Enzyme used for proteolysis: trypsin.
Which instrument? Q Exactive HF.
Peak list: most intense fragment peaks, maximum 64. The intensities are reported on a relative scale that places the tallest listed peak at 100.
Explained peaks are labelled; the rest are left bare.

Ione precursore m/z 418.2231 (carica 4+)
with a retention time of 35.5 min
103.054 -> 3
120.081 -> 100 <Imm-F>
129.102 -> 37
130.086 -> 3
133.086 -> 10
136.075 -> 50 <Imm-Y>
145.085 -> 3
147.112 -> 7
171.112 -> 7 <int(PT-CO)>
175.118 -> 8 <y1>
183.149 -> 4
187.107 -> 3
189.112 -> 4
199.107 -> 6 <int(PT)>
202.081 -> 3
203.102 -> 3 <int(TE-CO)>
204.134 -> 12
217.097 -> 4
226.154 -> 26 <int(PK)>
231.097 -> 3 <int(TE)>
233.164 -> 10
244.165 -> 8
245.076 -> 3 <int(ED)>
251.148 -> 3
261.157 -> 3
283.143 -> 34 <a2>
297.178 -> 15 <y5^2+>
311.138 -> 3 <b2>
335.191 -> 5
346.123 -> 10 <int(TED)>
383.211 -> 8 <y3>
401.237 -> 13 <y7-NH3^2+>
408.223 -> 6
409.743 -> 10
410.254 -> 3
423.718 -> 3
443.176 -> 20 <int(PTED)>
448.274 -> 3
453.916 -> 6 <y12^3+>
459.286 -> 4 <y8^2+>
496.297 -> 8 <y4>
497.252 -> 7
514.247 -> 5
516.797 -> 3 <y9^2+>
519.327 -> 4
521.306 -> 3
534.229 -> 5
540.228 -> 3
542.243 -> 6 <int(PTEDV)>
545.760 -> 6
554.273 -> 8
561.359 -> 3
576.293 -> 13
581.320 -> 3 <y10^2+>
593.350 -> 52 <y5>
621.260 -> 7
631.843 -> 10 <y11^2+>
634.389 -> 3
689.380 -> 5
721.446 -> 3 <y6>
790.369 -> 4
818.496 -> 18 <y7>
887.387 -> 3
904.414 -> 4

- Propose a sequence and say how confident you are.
  FYPTEDVPKPLAHR
Assignment confidence: almost certain

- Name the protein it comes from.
  Large ribosomal subunit protein eL6 (LOC116291922, A0A6P8HF32, Actinia tenebrosa), residues 72 to 85.